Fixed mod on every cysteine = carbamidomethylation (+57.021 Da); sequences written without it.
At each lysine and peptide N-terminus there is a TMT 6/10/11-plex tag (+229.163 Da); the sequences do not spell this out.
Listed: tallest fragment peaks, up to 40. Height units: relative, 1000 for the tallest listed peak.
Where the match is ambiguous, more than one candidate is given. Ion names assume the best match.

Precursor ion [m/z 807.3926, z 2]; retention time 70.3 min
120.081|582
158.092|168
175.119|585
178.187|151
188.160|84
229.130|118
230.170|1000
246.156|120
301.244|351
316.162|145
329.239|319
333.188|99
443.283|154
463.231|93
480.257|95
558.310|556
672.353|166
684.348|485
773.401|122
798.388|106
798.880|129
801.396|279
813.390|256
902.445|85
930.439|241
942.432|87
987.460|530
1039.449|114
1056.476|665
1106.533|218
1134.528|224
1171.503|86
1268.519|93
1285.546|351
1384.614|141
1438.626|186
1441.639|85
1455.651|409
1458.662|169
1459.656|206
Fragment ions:
120.081 imm(F)
158.092 y1-NH3
175.119 y1
229.130 y2-NH3
230.170 tag ion
246.156 y2
301.244 a1
316.162 y3-NH3
329.239 b1
333.188 y3
443.283 b2
463.231 y4-NH3
480.257 y4
558.310 b3
672.353 b4
684.348 y6
773.401 a5
798.388 precursor-H2O++
798.880 precursor-NH3++
801.396 b5
813.390 y7
902.445 a6
930.439 b6
942.432 y8
987.460 b7
1039.449 y9-NH3
1056.476 y9
1106.533 a8
1134.528 b8
1171.503 y10
1268.519 y11-NH3
1285.546 y11
Interpretation: VNDNEEGFFSAR (secure, 99%)
Mods: only the fixed ones; Monoisotopic mass: 1612.7684 Da; Precursor mass error: +1.4 ppm; Matched intensity: 86%; Cleavages seen: 11 of 11; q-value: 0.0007; Protein: Fibrinogen beta chain (FGB, P02675); Observed mass: 1612.771 Da; Peptide ends: one end was not made by the enzyme; Residues whose order the peaks leave open: none

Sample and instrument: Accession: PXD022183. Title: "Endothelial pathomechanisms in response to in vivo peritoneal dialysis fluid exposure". Sample from Homo sapiens. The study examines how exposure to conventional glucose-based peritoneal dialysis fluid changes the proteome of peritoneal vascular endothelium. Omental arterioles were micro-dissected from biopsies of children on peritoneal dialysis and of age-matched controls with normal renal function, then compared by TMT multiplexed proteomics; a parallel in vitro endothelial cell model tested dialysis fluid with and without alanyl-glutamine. For digestion, trypsin was used. Spectra from Q Exactive, fragmentation method HCD.